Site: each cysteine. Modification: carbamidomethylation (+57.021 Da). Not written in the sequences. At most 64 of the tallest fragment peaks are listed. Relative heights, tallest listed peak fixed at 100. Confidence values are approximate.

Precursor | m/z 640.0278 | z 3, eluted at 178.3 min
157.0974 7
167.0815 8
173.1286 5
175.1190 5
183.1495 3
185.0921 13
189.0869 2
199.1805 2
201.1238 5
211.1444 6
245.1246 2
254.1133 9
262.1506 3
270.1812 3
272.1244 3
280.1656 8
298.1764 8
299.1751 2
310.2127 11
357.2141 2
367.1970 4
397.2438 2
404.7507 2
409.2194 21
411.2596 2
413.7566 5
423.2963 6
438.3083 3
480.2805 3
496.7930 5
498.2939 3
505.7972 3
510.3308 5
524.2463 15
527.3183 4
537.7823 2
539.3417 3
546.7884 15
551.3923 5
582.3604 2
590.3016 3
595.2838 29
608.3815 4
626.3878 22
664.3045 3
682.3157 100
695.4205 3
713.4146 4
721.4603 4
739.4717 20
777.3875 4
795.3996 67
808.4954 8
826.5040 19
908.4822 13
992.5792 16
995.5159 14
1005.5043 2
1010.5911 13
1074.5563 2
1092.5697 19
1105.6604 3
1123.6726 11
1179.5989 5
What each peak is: 175.1190: y_1 +R | 262.1506: y_2 +S | 409.2194: y_3 +F | 524.2463: y_4 +D | 595.2838: y_5 +A | 682.3157: y_6 +S | 795.3996: y_7 +L | 908.4822: y_8 +I | 995.5159: y_9 +S | 1092.5697: y_10 +P | 546.7884: y_10++ | 1179.5989: y_11 +S | 590.3016: y_11++ | 189.0869: b_2 +ST | 527.3183: b_5 +KPL | 626.3878: b_6 +V | 739.4717: b_7 +I | 826.5040: b_8 +S | 413.7566: b_8++ | 1010.5911: b_10 +PS | 505.7972: b_10++ | 1123.6726: b_11 +I | 245.1246: y_2-NH3 | 254.1133: y_4-NH3++ | 664.3045: y_6-H2O | 777.3875: y_7-H2O | 1074.5563: y_10-H2O | 537.7823: y_10-H2O++ | 299.1751: b_3-H2O | 608.3815: b_6-H2O | 721.4603: b_7-H2O | 808.4954: b_8-H2O | 404.7507: b_8-H2O++ | 992.5792: b_10-H2O | 496.7930: b_10-H2O++ | 1105.6604: b_11-H2O | 157.0974: internal SP-CO | 167.0815: internal SP-H2O | 173.1286: internal IS-CO | 183.1495: internal PL-CO | 185.0921: internal SP | 201.1238: internal IS | 211.1444: internal PL | 272.1244: internal SPS | 280.1656: internal ISP-H2O | 298.1764: internal ISP | 310.2127: internal PLV | 397.2438: internal VISP | 411.2596: internal PSIL | 423.2963: internal PLVI | 438.3083: internal KPLV | 498.2939: internal PSILS | 510.3308: internal PLVIS
Candidate: STKPLVISPSILSADFSR
Estimated probability: 99%
Alternatives: none found
PTMs: none; Elemental formula: C86H144N22O27; Monoisotopic mass: 1917.0571 Da; Share of listed intensity explained: 94%; Cleavages seen: 14 of 17; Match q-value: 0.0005; Termini: one end was not made by the enzyme; Order not shown by the fragments: S1-T2, K3-L5

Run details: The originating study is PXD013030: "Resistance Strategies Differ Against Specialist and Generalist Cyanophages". Recorded for this sample: organism: Synechococcus; treatment: cyanophage infection. Cleavage enzyme: trypsin. The measurements used Q Exactive as the mass spectrometer and HCD for fragmentation.